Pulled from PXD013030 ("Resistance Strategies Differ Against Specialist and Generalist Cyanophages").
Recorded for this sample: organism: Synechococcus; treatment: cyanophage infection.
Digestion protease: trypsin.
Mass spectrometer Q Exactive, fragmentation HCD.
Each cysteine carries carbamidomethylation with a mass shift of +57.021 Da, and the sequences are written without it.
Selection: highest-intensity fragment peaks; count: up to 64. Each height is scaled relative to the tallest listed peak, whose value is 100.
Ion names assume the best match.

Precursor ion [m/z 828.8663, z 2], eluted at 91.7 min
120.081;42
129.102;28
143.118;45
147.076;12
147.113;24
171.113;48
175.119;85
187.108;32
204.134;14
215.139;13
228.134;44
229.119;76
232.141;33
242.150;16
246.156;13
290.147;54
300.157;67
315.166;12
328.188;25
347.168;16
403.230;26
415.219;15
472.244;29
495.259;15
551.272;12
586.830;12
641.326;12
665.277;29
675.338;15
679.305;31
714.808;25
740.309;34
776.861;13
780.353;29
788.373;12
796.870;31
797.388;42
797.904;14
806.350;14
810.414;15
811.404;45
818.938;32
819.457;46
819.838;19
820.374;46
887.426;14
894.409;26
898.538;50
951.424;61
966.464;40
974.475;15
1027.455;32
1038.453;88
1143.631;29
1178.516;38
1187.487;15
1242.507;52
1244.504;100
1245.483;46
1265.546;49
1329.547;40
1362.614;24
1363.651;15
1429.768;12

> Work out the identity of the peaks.
175.119 is y1, 229.119 is b2, 290.147 is y2, 328.188 is b3, 403.230 is y3, 415.219 is b4, 472.244 is b5, 665.277 is y12++, 679.305 is y5, 714.808 is y13++, 780.353 is y6, 796.870 is precursor-CH4SO++, 887.426 is y8-CH4SO, 894.409 is y7, 951.424 is y8, 1038.453 is y9, 1178.516 is y11-CH4SO, 1242.507 is y11, 1265.546 is y12-CH4SO, 1329.547 is y12

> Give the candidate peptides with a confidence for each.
{"LDVSGM(ox)SGNTM(ox)EIDR": "99%"}

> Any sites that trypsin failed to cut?
Count: 0.